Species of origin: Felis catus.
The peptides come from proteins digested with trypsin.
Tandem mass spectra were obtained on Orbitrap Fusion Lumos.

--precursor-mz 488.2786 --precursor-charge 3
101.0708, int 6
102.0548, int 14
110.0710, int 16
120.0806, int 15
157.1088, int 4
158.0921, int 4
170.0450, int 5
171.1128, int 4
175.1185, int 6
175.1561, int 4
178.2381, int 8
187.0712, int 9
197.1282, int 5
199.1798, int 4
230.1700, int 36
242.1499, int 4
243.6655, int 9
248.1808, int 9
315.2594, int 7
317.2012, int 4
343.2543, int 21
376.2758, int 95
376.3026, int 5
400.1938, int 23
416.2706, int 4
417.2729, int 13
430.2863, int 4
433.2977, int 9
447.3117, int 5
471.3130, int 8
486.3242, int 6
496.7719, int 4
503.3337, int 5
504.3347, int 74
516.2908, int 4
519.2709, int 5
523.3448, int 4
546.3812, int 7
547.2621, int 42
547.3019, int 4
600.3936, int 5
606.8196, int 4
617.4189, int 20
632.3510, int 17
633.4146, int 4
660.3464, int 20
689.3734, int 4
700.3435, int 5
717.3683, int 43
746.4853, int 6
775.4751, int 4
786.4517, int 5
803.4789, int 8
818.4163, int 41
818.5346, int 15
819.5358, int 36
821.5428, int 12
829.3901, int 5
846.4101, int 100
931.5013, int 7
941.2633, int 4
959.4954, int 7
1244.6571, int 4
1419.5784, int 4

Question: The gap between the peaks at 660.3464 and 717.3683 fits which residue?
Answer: Gap 57.0219: glycine (G), residue mass 57.0215.

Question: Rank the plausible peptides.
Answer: RNEFLGELQK(tmt) (0.99)

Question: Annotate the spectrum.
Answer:
  101.0708 imm. Q
  102.0548 imm. E
  120.0806 imm. F
  171.1128 internal LG
  187.0712 internal GE
  230.1700 tag ion
  242.1499 internal LQ
  376.2758 y1
  400.1938 b3
  486.3242 y2-H2O
  504.3347 y2
  519.2709 a4
  547.2621 b4
  600.3936 y3-NH3
  617.4189 y3
  632.3510 a5
  660.3464 b5
  689.3734 a6
  700.3435 b6-NH3
  717.3683 b6
  786.4517 y5-NH3
  803.4789 y5
  818.4163 a7
  829.3901 b7-NH3
  846.4101 b7
  931.5013 a8
  959.4954 b8

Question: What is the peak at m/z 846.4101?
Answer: The ion b7 accounts for m/z 846.4101: the first 7 residues (RNEFLGE), charge 1+.

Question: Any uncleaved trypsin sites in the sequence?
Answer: The number of missed sites is 1: after R1.